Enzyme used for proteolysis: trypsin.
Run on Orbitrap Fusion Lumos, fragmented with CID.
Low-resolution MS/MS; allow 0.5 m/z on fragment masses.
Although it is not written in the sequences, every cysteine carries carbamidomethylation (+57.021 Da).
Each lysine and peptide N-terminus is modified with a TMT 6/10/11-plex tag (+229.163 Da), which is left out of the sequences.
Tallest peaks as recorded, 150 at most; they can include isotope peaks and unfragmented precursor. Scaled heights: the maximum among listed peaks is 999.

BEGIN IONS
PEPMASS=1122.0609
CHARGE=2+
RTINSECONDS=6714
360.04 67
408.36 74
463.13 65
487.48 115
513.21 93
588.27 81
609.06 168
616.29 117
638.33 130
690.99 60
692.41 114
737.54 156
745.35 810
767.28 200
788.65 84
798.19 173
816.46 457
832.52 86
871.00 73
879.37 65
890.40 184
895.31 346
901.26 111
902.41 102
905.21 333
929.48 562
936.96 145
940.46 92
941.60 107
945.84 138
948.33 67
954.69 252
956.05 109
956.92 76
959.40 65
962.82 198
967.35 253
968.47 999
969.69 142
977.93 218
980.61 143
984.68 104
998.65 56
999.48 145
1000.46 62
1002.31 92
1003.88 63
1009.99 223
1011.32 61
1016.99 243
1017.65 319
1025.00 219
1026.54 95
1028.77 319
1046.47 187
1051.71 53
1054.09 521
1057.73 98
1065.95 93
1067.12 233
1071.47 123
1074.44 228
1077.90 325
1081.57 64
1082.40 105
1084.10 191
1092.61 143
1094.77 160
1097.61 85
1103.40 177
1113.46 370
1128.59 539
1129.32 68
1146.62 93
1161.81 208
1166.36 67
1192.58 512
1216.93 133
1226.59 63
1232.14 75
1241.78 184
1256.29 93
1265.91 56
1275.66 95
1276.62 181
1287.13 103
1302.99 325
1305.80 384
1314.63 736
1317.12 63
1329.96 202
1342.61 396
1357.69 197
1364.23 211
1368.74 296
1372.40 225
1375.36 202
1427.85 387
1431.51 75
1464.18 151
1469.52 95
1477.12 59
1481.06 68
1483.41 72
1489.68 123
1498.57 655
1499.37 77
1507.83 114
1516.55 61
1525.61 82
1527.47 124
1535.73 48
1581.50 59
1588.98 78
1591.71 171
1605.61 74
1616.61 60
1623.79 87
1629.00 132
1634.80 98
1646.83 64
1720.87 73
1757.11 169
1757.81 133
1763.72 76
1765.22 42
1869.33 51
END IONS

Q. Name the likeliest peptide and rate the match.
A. EQEEAIAQFPYVEFTGR
How sure: near certain, 99%

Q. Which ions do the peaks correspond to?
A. 463.13 [y4-NH3]; 588.27 [a3]; 616.29 [b3]; 745.35 [b4]; 816.46 [b5]; 929.48 [b6]; 968.47 [y8]; 1113.46 [prec-H2O 2+]; 1128.59 [b8]; 1226.59 [y10-NH3]; 1275.66 [b9]; 1314.63 [y11]; 1427.85 [y12]; 1535.73 [b11]; 1634.80 [b12]; 1763.72 [b13]

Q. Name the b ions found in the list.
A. b3, b4, b5, b6, b8, b9, b11, b12 and b13.

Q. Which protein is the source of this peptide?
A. Transmembrane protein 106C (TMEM106C, Q9BVX2), residues 30 to 46.

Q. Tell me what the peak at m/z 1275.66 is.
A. m/z 1275.66 is labelled b9, which refers to the first 9 residues (EQEEAIAQF), charge 1+.

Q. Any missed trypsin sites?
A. No.